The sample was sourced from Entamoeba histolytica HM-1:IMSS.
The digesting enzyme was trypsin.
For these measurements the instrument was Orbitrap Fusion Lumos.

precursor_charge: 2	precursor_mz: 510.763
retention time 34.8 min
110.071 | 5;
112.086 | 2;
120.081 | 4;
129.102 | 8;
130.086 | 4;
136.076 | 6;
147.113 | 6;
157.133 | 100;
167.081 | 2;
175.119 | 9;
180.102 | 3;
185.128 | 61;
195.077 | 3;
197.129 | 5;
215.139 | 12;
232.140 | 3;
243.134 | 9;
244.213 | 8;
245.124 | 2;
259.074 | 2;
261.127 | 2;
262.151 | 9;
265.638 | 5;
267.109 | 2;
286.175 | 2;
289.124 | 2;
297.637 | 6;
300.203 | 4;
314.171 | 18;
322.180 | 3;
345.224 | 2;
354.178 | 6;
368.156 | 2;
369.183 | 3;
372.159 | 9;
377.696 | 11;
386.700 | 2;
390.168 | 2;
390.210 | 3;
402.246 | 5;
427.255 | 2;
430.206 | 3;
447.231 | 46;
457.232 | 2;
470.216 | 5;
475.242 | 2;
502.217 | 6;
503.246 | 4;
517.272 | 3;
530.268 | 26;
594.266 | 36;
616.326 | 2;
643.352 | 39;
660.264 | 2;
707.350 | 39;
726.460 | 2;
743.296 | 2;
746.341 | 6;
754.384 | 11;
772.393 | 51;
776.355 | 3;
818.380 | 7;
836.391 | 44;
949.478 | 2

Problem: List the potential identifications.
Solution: ALELM[Oxidation]GQSR (99%)

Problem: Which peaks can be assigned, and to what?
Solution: 112.086 is immonium R-NH3 | 157.133 is a2 | 175.119 is y1 | 185.128 is b2 | 215.139 is int. LE-CO | 243.134 is int. LE | 245.124 is y2-NH3 | 261.127 is int. LM[Oxidation] | 262.151 is y2 | 265.638 is y5-CH4SO 2+ | 286.175 is a3 | 289.124 is y5-NH3 2+ | 297.637 is y5 2+ | 314.171 is b3 | 322.180 is y6-CH4SO 2+ | 354.178 is y6 2+ | 372.159 is int. ELM[Oxidation]-H2O | 390.168 is int. ELM[Oxidation] | 390.210 is y3 | 427.255 is b4 | 430.206 is y4-NH3 | 447.231 is y4 | 475.242 is y8 2+ | 530.268 is y5-CH4SO | 594.266 is y5 | 643.352 is y6-CH4SO | 707.350 is y6 | 772.393 is y7-CH4SO | 818.380 is y7-H2O | 836.391 is y7 | 949.478 is y8

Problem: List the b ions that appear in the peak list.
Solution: b2, b3 and b4.

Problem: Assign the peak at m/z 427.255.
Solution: The ion observed at m/z 427.255 is b4. It represents the first 4 residues (ALEL), charge 1+.

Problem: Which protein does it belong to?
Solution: fumarate hydratase (EHI_150390, C4M220), residues 113 to 121.